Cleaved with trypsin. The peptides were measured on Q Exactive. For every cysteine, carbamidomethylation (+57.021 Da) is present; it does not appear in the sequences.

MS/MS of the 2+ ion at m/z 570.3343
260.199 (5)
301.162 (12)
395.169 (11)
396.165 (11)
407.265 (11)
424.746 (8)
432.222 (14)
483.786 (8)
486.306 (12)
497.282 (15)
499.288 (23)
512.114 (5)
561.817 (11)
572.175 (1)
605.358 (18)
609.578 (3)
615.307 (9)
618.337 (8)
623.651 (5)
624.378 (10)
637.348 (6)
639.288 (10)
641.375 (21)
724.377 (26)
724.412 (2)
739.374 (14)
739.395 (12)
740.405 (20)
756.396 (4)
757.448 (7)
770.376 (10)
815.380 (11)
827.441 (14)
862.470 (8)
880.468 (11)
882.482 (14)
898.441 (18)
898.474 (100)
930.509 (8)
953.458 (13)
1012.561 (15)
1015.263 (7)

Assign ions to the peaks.
y2 +LK at 260.20, y3 +F at 407.27, y5 +HP at 641.38, y6 +D at 756.40, y7 +A at 827.44, y8 +A at 898.47, b5 at 499.29, b8 +HPF at 880.47, b9^2 +L at 497.28, y4-18 at 486.31, y6-17 at 739.37, b6-18 at 618.34, b8-18 at 862.47, b8-17^2 at 432.22, precursor-17^2 at 561.82, internal-AADH at 395.17

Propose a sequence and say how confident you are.
1. KLAADHPFLK (prob. 99%)

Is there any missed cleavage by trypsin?
1 skipped, after K1.

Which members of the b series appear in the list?
b5, b8 and b9.

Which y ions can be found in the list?
y2, y3, y5, y6, y7 and y8.

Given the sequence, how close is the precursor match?
Expected m/z 570.3322; deviation +3.7 ppm.